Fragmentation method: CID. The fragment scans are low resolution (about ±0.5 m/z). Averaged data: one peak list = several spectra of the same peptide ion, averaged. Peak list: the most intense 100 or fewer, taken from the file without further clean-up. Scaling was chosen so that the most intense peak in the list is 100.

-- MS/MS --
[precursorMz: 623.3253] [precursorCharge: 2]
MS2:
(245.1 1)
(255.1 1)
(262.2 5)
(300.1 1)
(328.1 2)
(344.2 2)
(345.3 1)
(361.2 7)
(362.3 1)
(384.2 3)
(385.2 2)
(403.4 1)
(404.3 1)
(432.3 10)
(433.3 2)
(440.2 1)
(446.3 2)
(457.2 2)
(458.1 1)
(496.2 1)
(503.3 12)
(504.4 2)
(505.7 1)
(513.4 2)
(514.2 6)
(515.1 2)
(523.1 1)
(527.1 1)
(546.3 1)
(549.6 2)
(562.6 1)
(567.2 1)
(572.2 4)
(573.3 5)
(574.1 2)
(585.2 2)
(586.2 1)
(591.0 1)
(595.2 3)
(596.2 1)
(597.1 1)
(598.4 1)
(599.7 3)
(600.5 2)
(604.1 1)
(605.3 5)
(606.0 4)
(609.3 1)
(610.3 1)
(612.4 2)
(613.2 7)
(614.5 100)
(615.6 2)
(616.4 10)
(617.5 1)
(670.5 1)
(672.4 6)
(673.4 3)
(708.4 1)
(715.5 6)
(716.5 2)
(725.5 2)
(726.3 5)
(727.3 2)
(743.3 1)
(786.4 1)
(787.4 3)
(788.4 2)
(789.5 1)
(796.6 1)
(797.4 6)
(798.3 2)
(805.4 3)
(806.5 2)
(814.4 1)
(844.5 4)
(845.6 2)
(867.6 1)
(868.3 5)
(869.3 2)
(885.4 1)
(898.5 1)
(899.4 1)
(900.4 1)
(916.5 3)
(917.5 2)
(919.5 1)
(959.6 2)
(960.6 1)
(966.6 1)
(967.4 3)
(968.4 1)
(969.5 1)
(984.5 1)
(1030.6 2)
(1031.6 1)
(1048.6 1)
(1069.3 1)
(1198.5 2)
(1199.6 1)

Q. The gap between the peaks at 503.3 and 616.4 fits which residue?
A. They sit 113.1 apart, and that matches leucine or isoleucine (L/I) (residue mass 113.1).

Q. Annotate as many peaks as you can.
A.
mz,ion
262.2,y2 +SR
361.2,y3 +V
432.3,y4 +A
503.3,y5 +A
616.4,y6 +L
715.5,y7 +V
844.5,y8 +E
1030.6,y10 +AD
384.2,b4-H2O
514.2,b5-NH3
612.4,b6-H2O
613.2,b6-NH3
726.3,b7-NH3
797.4,b8-NH3
967.4,b10-NH3
614.5,precursor-H2O++
362.3,y3 iso1
433.3,y4 iso1
504.4,y5 iso1
515.1,b5-NH3 iso1
617.5,y6 iso1
716.5,y7 iso1
727.3,b7-NH3 iso1
798.3,b8-NH3 iso1
845.6,y8 iso1
968.4,b10-NH3 iso1
1031.6,y10 iso1

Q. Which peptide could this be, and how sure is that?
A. QSADEVLAAVSR - confident

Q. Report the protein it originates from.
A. Ectonucleoside triphosphate diphosphohydrolase 1 (Entpd1, P97687), residues 143 to 154.